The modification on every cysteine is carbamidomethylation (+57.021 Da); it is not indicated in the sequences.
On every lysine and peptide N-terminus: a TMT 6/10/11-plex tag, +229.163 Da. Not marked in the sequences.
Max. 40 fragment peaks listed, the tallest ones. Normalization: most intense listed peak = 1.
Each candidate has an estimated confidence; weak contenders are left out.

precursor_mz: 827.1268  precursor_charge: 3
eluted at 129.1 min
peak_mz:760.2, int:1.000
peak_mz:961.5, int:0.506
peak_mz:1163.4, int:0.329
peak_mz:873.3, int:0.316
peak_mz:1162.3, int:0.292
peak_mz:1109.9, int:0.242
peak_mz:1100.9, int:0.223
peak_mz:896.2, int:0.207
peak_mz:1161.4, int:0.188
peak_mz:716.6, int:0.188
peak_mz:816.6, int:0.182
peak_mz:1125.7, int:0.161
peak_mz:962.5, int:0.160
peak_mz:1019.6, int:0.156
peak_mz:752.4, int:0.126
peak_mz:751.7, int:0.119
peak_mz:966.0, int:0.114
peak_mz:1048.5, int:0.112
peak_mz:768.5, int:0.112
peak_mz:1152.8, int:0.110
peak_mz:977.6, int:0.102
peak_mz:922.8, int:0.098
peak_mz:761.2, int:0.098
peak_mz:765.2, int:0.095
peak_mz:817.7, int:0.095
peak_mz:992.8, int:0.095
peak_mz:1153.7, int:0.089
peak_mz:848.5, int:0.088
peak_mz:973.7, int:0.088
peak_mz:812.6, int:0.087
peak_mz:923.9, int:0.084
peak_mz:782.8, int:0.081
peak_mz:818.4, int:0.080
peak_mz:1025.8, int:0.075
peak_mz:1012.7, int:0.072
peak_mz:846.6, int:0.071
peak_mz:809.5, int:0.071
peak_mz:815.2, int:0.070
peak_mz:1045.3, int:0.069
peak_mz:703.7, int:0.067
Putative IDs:
#1 SLSTVEDLKAEIVSASESR, probability 99%
Monoisotopic mass: 2478.3583 Da; Mass error: +0.1 ppm; Explained intensity: 52%; Bonds covered: 11 of 18; Protein match: A-kinase anchor protein 9 (AKAP9, Q99996); Organism: Homo sapiens; Measured neutral mass: 2478.359 Da; Residues the ladder does not order: S1-L2, S3-E6, V13-S14, A15-S16, S18-R19
Fragment matches:
peak_mz:760.2, int:1.000, id:y12(2+)
peak_mz:961.5, int:0.506, id:b7
peak_mz:1163.4, int:0.329, id:unknown
peak_mz:873.3, int:0.316, id:b12(2+)
peak_mz:1162.3, int:0.292, id:unknown
peak_mz:1109.9, int:0.242, id:b17(2+)
peak_mz:1100.9, int:0.223, id:unknown
peak_mz:896.2, int:0.207, id:unknown
peak_mz:1161.4, int:0.188, id:unknown
peak_mz:716.6, int:0.188, id:b9(2+)
peak_mz:816.6, int:0.182, id:b11(2+)
peak_mz:1125.7, int:0.161, id:unknown
peak_mz:962.5, int:0.160, id:b7 iso1
peak_mz:1019.6, int:0.156, id:unknown
peak_mz:752.4, int:0.126, id:unknown
peak_mz:751.7, int:0.119, id:unknown
peak_mz:966.0, int:0.114, id:b14(2+)
peak_mz:1048.5, int:0.112, id:y10
peak_mz:768.5, int:0.112, id:unknown
peak_mz:1152.8, int:0.110, id:unknown
peak_mz:977.6, int:0.102, id:y9
peak_mz:922.8, int:0.098, id:b13(2+) or y15-H2O(2+)
peak_mz:761.2, int:0.098, id:unknown
peak_mz:765.2, int:0.095, id:unknown
peak_mz:817.7, int:0.095, id:unknown
peak_mz:992.8, int:0.095, id:unknown
peak_mz:1153.7, int:0.089, id:unknown
peak_mz:848.5, int:0.088, id:y8
peak_mz:973.7, int:0.088, id:unknown
peak_mz:812.6, int:0.087, id:unknown
peak_mz:923.9, int:0.084, id:unknown
peak_mz:782.8, int:0.081, id:unknown
peak_mz:818.4, int:0.080, id:unknown
peak_mz:1025.8, int:0.075, id:y17(2+)
peak_mz:1012.7, int:0.072, id:unknown
peak_mz:846.6, int:0.071, id:b6
peak_mz:809.5, int:0.071, id:unknown
peak_mz:815.2, int:0.070, id:unknown
peak_mz:1045.3, int:0.069, id:b16(2+)
peak_mz:703.7, int:0.067, id:y11(2+)

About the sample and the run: Sample source (organism): Homo sapiens. Experimental condition: fraction: 17. Proteolysis was carried out with trypsin. Fragmentation by CID; spectra measured on Orbitrap Fusion Lumos. Fragment tolerance: 0.5 m/z.